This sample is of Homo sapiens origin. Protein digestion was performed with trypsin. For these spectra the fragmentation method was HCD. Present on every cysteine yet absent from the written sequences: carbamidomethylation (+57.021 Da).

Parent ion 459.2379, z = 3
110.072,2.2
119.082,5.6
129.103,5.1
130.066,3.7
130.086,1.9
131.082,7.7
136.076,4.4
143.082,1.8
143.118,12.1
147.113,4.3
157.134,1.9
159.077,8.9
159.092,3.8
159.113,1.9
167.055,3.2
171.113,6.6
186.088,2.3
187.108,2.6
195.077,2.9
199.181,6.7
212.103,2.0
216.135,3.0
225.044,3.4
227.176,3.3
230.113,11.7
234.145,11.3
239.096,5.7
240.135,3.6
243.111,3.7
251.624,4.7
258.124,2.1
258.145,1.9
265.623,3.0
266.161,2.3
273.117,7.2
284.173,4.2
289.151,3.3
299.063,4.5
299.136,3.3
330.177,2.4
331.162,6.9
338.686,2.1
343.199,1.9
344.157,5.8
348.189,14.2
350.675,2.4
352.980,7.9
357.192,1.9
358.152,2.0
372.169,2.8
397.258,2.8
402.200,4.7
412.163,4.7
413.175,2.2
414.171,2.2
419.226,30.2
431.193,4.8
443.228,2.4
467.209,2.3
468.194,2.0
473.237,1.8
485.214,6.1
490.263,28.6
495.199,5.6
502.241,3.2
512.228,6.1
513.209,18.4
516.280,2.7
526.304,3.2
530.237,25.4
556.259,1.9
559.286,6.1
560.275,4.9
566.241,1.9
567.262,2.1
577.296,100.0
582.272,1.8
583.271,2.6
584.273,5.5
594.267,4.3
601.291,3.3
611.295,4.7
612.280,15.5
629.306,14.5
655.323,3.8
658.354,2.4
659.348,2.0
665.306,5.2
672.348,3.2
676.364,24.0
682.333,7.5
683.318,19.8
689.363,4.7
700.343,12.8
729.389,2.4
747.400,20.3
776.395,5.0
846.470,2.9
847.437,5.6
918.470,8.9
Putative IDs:
1. TGNWAVAVSAANSK | 98%
Mods: none | Explained intensity: 74% | Bond coverage: 11 of 13 | Protein: Interleukin-12 receptor subunit beta-2 (IL12RB2, Q99665) | Taxon: Homo sapiens
Fragment matches: 129.103 -> y1-H2O+ | 130.086 -> y1-NH3+ | 131.082 -> a2+ | 143.082 -> internal-AA | 143.118 -> internal-AV-CO | 147.113 -> y1+ | 159.077 -> b2+ | 159.092 -> immonium W | 159.113 -> internal-VS-CO | 171.113 -> internal-AV | 186.088 -> internal-AN | 187.108 -> internal-VS | 212.103 -> internal-SAA-H2O | 216.135 -> y2-H2O+ | 230.113 -> internal-SAA | 234.145 -> y2+ | 240.135 -> internal-AVS-H2O | 258.124 -> internal-WA | 258.145 -> internal-AVS | 273.117 -> b3+ | 289.151 -> y6++ | 330.177 -> y3-H2O+ | 331.162 -> y3-NH3+ | 338.686 -> y7++ | 344.157 -> internal-SAAN | 348.189 -> y3+ | 357.192 -> internal-WAV | 358.152 -> internal-GNW | 372.169 -> internal-NWA | 402.200 -> y4-NH3+ | 419.226 -> y4+ | 473.237 -> y5-NH3+ | 490.263 -> y5+ | 502.241 -> a5+ | 512.228 -> b5-H2O+ | 513.209 -> b5-NH3+ | 530.237 -> b5+ | 559.286 -> y6-H2O+ | 560.275 -> y6-NH3+ | 577.296 -> y6+ | 611.295 -> b6-H2O+ | 612.280 -> b6-NH3+ | 629.306 -> b6+ | 658.354 -> y7-H2O+ | 672.348 -> a7+ | 676.364 -> y7+ | 682.333 -> b7-H2O+ | 683.318 -> b7-NH3+ | 700.343 -> b7+ | 729.389 -> y8-H2O+ | 747.400 -> y8+ | 846.470 -> y9+